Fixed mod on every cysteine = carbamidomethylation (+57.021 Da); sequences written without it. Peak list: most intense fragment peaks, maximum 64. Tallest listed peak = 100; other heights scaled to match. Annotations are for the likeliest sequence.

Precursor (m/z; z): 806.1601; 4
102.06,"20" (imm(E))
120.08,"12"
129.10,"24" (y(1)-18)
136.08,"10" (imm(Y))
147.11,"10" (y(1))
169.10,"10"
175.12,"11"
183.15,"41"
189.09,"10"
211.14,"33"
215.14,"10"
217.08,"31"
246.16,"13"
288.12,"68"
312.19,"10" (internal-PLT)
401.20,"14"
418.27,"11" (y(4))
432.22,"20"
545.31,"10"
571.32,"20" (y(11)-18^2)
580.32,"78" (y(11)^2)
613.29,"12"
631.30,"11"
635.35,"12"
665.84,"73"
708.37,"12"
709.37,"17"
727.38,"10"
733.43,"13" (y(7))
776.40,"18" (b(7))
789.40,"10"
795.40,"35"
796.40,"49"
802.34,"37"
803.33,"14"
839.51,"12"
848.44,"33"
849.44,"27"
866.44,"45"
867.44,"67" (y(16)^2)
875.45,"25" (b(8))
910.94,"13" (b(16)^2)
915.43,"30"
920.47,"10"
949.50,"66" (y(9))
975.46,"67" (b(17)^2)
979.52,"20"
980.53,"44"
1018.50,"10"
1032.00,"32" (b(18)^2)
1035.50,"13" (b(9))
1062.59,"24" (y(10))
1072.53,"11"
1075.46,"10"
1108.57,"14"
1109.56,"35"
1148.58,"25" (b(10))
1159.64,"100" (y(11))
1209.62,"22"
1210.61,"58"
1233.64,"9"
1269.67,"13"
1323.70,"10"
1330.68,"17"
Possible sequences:
#1 GQKLDYAVCLPDKCTAEIPLTDAMIASLK - 99%
Chemical formula: C140H233N35O45S3 | Precursor mass error: -2.1 ppm | Intensity explained: 39% | Bonds covered: 13 of 28 | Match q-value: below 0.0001 | Precursor neutral mass: 3220.611 Da
Likely co-fragmented peptide: SEALTELASYLGEAR, charge 2, m/z 805.40; its peaks: 175.12 -> y(1) | 217.08 -> b(2) | 246.16 -> y(2) | 288.12 -> b(3) | 401.20 -> b(4) | 432.22 -> y(4) | 631.30 -> b(6) | 708.37 -> y(6) | 795.40 -> y(7) | 866.44 -> y(8) | 979.52 -> y(9) | 1108.57 -> y(10) | 1209.62 -> y(11)

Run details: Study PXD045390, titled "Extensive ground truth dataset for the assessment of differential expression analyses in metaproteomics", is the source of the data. Cleavage enzyme: trypsin. Precursors were fragmented using HCD; instrument: Orbitrap Exploris 480.